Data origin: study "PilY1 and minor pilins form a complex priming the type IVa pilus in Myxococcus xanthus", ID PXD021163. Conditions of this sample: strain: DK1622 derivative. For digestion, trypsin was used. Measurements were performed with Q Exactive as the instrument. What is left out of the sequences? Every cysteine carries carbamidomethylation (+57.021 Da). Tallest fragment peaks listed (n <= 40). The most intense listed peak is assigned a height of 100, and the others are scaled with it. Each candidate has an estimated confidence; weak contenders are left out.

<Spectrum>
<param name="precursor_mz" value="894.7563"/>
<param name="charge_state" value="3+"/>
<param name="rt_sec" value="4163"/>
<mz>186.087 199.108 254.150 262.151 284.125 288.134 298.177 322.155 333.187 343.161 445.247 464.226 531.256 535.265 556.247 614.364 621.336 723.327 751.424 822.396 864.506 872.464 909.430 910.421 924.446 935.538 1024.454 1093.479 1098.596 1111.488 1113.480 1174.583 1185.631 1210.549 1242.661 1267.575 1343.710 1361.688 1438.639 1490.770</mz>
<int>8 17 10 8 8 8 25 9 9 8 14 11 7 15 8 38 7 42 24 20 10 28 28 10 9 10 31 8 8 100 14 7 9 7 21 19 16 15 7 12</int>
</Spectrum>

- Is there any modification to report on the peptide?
  Yes, this peptide has deamidation on N18.

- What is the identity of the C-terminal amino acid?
  R (arginine).

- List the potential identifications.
  WTSGVETTTGPLGQGVSN(deam)SVGMAMASR
Confidence in the match: secure

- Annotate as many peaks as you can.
  1111.488 (y11) | 723.327 (y7) | 1024.454 (y10) | 909.430 (y9) | 822.396 (y8) | 1267.575 (y13) | 535.265 (y5) | 464.226 (y4) | 333.187 (y3) | 556.247 (y11(2+)) | 288.134 (b2) | 262.151 (y2) | 1093.479 (y11-18) | 186.087 (int GQ) | 531.256 (b5) | 1210.549 (y12)

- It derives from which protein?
  Transketolase (tkt, Q1CVV7), residues 121 to 147.

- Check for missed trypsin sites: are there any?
  None.

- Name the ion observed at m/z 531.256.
  The identity of the m/z 531.256 peak is b5: the first 5 residues (WTSGV), charge 1+.